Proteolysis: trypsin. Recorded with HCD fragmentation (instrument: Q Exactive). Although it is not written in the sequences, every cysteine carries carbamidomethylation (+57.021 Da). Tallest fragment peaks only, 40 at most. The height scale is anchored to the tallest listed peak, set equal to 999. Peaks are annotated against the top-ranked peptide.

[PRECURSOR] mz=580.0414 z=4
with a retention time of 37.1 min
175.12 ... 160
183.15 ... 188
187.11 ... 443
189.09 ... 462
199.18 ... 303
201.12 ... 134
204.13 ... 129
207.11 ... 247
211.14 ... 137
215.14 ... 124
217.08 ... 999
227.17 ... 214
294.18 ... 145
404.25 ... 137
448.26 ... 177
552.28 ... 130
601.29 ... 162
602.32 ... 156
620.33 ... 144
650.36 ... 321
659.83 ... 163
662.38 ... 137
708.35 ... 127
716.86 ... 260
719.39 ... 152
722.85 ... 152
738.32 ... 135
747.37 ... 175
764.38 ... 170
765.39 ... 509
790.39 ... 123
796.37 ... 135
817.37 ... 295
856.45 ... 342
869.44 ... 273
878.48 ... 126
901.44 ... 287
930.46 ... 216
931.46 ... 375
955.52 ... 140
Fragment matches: 294.18 -> y(2) +FK, 765.39 -> y(6), 878.48 -> y(7) +L, 722.85 -> y(11)(2+), 796.37 -> y(12)(2+) +M[Oxidation], 901.44 -> y(14)(2+) +PI, 601.29 -> y(14)(3+), 187.11 -> b(2) +SV, 747.37 -> y(6)-H2O, 869.44 -> y(14)-CH4SO(2+)
Assignment: SVSELPIM[Oxidation]HQDWLNGK[Carbamyl]EFK - 0.35
Observed mass: 2316.136 Da